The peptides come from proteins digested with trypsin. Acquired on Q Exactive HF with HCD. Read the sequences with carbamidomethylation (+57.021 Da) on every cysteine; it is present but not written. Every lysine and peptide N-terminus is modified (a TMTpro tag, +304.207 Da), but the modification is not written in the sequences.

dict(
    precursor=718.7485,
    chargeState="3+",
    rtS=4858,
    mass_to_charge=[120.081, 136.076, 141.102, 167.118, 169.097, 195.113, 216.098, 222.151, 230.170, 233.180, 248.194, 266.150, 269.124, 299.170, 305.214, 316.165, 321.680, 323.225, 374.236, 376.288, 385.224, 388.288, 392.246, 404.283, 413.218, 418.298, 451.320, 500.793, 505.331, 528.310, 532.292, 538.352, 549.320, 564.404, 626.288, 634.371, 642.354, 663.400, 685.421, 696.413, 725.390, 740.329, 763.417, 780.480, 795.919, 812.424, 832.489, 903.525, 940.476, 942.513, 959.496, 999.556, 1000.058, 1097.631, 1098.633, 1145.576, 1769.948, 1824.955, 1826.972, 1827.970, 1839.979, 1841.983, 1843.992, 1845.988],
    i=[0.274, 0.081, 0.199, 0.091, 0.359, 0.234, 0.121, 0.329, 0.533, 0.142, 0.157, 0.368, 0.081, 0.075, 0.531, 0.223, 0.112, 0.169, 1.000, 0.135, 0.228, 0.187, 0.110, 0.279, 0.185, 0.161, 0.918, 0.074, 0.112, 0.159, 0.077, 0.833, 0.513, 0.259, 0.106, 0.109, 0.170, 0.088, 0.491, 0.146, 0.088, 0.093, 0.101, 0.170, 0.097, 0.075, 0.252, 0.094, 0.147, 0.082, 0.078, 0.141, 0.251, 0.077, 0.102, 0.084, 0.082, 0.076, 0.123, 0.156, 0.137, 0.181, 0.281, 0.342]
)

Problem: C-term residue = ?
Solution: K = lysine.

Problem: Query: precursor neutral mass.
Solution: 2153.224 Da, calculated as (m/z − 1.00728) × 3.

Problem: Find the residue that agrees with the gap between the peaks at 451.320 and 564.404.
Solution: Gap of 113.084 observed, consistent with residue mass 113.084 for leucine or isoleucine (L/I).

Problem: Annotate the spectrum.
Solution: 451.320 [y1+ +K] | 564.404 [y2+ +L] | 780.480 [y4+ +SE] | 696.413 [y9++] | 404.283 [b1+ +V] | 505.331 [b2+ +T] | 634.371 [b3+ +E] | 763.417 [b4+ +E] | 795.919 [b11++] | 1145.576 [b7-NH3+] | 376.288 [a1+] | 305.214 [tag ion]

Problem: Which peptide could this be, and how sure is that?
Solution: VTEENRELVSELK
Match confidence: 99%

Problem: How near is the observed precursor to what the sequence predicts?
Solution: theoretical_mz=718.7469; error=+2.2 ppm.

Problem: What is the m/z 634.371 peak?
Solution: The signal at m/z 634.371 is annotated b3+: the first 3 residues (VTE), charge 1+.

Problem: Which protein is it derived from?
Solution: Thrombospondin-1 (Thbs1, P35441), residues 301 to 313.

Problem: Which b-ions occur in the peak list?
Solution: b1, b2, b3, b4 and b11.